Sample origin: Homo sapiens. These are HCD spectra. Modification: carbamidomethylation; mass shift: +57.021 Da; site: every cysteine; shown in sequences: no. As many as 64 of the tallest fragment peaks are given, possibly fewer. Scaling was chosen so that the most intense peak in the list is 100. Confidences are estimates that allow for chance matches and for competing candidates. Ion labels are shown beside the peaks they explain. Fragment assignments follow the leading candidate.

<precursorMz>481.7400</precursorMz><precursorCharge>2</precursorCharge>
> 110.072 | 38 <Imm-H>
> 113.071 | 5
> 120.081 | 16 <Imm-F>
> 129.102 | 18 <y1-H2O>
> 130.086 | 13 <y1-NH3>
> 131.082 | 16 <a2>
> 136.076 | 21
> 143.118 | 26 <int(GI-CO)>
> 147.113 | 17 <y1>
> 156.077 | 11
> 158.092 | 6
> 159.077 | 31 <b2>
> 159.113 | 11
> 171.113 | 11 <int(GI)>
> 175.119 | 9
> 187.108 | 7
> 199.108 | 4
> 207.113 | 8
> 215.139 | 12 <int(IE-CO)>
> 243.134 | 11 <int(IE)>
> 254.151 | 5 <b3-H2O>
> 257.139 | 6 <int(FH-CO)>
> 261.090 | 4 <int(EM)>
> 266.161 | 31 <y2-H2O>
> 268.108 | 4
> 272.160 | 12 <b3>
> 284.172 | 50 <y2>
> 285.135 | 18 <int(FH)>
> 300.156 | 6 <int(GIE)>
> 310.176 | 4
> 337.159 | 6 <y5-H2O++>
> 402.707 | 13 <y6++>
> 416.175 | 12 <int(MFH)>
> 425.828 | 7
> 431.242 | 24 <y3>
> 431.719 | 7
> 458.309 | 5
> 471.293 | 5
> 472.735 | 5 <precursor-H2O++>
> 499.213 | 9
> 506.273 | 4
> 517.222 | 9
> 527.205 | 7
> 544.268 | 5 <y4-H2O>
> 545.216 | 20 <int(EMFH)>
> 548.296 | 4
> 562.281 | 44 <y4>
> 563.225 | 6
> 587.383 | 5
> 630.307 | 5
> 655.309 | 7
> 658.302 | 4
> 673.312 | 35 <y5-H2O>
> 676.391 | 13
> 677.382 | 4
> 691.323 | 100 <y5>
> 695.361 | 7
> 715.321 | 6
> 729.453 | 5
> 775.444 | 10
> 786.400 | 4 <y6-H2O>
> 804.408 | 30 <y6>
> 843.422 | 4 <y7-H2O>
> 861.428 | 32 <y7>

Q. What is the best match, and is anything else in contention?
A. TGIEMFHK 0.99

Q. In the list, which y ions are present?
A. y1, y2, y3, y4, y5, y6 and y7.

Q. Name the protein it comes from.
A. Elongation factor Tu, mitochondrial (TUFM, P49411), residues 307 to 314.